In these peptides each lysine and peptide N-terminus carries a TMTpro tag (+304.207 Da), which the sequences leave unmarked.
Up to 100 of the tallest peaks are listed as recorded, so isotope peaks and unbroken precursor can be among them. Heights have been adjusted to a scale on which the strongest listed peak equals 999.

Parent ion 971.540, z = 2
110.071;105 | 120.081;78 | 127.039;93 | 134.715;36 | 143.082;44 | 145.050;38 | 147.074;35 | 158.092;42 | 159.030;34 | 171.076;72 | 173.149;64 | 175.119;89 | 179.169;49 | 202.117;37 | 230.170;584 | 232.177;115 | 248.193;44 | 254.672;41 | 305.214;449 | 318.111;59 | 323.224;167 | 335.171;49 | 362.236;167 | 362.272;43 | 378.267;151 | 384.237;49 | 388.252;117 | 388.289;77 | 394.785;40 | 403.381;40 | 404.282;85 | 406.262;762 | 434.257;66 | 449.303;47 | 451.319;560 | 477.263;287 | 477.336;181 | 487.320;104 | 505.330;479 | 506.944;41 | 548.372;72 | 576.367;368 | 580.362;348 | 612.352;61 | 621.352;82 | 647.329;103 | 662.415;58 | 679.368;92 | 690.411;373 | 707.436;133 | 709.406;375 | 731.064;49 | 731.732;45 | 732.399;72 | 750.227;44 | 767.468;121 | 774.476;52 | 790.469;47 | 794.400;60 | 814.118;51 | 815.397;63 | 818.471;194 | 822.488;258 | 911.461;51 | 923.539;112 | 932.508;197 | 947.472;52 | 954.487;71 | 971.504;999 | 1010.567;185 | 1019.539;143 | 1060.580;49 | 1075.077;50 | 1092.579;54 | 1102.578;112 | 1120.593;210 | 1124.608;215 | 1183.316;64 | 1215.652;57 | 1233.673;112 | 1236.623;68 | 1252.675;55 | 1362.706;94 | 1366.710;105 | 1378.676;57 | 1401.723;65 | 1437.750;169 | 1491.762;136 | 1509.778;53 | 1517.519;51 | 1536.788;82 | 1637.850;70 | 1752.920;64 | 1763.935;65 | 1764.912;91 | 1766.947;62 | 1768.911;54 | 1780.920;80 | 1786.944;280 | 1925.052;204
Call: TVANQNSTLEEK
Reliability: firm, 99%
Also possible: none
Theoretical neutral mass: 1941.0664 Da
Source protein: Cilium assembly protein DZIP1L (Dzip1l, Q499E4)
Position in protein: 279-290
Protein's organism: Mus musculus
Order not shown by the fragments: none
Annotation:
451.319  y(1)
580.362  y(2)
709.406  y(3)
822.488  y(4)
923.539  y(5)
1010.567  y(6)
1124.608  y(7)
1252.675  y(8)
1366.710  y(9)
1437.750  y(10)
406.262  b(1)
505.330  b(2)
576.367  b(3)
690.411  b(4)
818.471  b(5)
932.508  b(6)
1019.539  b(7)
1120.593  b(8)
1233.673  b(9)
1362.706  b(10)
1491.762  b(11)
487.320  b(2)-18
1102.578  b(8)-18
378.267  a(1)
477.336  a(2)
548.372  a(3)
662.415  a(4)
790.469  a(5)
305.214  cleaved tag

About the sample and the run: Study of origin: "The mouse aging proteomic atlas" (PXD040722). Species: Mus musculus. Sample details: strain: C57BL/6J; genotype: wild type; mixed in run: ages 6, 15, 24 and 30 months. The proteins were cleaved with trypsin. Analysis was carried out on Orbitrap Fusion Lumos.